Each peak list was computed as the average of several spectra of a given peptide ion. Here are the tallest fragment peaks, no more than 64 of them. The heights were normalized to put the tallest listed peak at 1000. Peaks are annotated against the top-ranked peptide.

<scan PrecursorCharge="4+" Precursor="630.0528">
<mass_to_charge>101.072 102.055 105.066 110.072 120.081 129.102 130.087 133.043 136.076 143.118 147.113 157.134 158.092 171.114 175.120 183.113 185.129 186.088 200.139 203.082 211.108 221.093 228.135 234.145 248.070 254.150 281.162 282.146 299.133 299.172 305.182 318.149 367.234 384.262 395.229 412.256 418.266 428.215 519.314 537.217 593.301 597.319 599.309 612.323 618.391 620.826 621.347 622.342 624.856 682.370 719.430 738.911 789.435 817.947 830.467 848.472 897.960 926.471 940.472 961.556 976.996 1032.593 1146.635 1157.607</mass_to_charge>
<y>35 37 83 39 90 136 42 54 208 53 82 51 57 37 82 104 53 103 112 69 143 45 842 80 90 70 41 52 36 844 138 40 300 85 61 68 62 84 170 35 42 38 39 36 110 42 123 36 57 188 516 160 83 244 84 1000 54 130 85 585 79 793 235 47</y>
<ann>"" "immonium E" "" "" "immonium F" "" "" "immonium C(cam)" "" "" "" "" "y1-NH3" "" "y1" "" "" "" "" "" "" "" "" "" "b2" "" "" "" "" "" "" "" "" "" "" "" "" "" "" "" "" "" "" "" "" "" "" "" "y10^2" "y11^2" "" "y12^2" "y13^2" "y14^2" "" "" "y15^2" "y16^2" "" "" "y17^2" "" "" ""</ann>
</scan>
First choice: SC[Carbamidomethyl]M[Oxidation]GLTGC[Carbamidomethyl]GTIDELRTKAEFVR
Confidence: 90%
PTMs: carbamidomethylation on C2, oxidation on M3 and carbamidomethylation on C8 | Matched intensity: 15% | Backbone bonds with an ion: 10 of 21 | From protein: Inosine-5'-monophosphate dehydrogenase (guaB, P0ADG7) | Protein positions: 440-461

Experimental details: The sample is from Escherichia coli. Spectra were acquired by HCD fragmentation.